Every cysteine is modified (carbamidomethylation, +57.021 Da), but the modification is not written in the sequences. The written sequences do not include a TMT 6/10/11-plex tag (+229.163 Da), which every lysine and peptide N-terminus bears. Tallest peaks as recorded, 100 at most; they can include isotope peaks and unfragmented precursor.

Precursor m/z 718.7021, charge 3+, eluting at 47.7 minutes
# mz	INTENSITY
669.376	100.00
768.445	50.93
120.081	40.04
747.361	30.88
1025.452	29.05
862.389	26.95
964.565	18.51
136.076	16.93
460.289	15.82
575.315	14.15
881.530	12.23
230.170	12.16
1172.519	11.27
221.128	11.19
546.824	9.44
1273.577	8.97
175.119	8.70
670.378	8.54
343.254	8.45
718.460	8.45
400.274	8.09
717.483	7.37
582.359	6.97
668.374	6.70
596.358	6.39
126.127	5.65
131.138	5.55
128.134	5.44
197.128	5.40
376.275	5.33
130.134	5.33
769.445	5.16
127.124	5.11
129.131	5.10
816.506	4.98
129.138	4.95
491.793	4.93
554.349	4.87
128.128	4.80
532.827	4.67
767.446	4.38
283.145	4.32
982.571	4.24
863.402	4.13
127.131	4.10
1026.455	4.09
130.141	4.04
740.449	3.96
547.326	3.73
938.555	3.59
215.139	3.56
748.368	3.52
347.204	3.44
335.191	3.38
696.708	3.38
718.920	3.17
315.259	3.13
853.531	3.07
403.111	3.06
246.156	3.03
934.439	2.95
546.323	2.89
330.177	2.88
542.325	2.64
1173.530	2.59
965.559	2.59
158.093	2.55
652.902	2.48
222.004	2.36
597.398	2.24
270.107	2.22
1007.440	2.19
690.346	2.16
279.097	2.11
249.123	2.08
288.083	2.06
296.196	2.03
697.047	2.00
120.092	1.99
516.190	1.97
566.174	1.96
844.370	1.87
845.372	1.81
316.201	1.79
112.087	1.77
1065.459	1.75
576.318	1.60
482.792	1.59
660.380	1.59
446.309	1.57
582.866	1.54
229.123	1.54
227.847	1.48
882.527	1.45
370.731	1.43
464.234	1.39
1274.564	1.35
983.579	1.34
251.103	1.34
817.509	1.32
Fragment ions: y1 (175.119), y2 (246.156), y3 (347.204), y4 (460.289), y5 (575.315), y6 (690.346), y7 (747.361), y8 (862.389), y9 (1025.452), y10 (1172.519), y11 (1273.577), b1 (343.254), b2 (400.274), b4 (554.349), b5 (669.376), b6 (768.445), b7 (881.530), b8 (982.571), y1-NH3 (158.093), y3-NH3 (330.177), y9-H2O (1007.440), b8-H2O (964.565), a1 (315.259), a6 (740.449), a7 (853.531), int. LT-H2O (197.128), int. LT (215.139), int. TF-CO (221.128), int. TF (249.123), int. YD-CO (251.103), int. PGD (270.107), int. YD (279.097), int. DGD (288.083), int. DGDD (403.111), R-NH3 immonium (112.087), F immonium (120.081), Y immonium (136.076), intact tag (230.170), reporter ion (126.127), reporter ion (127.124), reporter ion (127.131), reporter ion (128.128), reporter ion (128.134), reporter ion (129.131), reporter ion (129.138), reporter ion (130.134), reporter ion (130.141), reporter ion (131.138), y5 13C (576.318), b5 13C (670.378), y7 13C (748.368), b6 13C (769.445), b7 13C (882.527), b8 13C (983.579), y9 13C (1026.455), y10 13C (1173.530)
Rank 1: IGPGDVLTFYDGDDLTAR, probability 99%
Elemental formula: C93[13C]4H149N22[15N]O32
Theoretical neutral mass: 2153.0844 Da
Precursor error: +0.1 ppm
Explained intensity: 79%
Bonds covered: 16 of 17
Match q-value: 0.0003
Protein: Seizure protein 6 homolog (SEZ6, Q53EL9)
Order not fixed by the main ion series: P3-G4

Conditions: Sampled organism(s): Homo sapiens. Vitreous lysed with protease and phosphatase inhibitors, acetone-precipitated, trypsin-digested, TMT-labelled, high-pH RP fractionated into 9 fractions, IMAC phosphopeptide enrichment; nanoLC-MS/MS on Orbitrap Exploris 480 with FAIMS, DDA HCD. Recorded for this sample: material: vitreous humor. Protein cleavage by trypsin. Spectra from Orbitrap Exploris 480, fragmentation method HCD.